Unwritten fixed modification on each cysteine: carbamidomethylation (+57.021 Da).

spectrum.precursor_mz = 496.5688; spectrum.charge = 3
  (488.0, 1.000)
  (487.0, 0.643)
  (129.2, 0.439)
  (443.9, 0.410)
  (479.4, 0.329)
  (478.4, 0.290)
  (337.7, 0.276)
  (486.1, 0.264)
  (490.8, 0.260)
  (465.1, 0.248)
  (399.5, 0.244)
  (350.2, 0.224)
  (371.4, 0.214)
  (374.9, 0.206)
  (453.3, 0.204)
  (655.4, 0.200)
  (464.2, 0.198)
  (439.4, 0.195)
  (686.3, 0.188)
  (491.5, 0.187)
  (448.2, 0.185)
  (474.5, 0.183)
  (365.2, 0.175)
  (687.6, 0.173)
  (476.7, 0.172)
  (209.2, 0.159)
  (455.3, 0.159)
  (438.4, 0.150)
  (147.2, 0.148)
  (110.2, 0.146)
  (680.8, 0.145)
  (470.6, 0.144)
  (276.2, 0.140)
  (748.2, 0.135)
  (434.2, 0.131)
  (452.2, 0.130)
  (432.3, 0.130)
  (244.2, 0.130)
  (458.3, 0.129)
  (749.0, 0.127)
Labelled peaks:
147.2,y1 +K
686.3,y6
680.8,y11^2
209.2,b3^2 +KCQ
337.7,b5^2 +QE
129.2,y1-18
490.8,prec-18^3
110.2,imm(H)
Putative peptide: KCQQEQDSLSHK (prob. 0.90)
PTMs: only the fixed ones
Theoretical neutral mass: 1486.6834 Da
Explained intensity: 19%
Cleavages seen: 5 of 11
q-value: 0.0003
Organism: Mus musculus
Neutral mass: 1486.685 Da

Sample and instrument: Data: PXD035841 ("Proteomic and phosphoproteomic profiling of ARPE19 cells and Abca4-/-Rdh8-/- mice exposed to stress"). Species listed for the study: Homo sapiens and Mus musculus. Recorded for this sample: genotype: Abca4-/-Rdh8-/- double knockout; material: retina. The digesting enzyme was trypsin. Mass spectrometer Orbitrap Fusion Lumos, fragmentation HCD. Fragment m/z values are accurate only to about 0.5.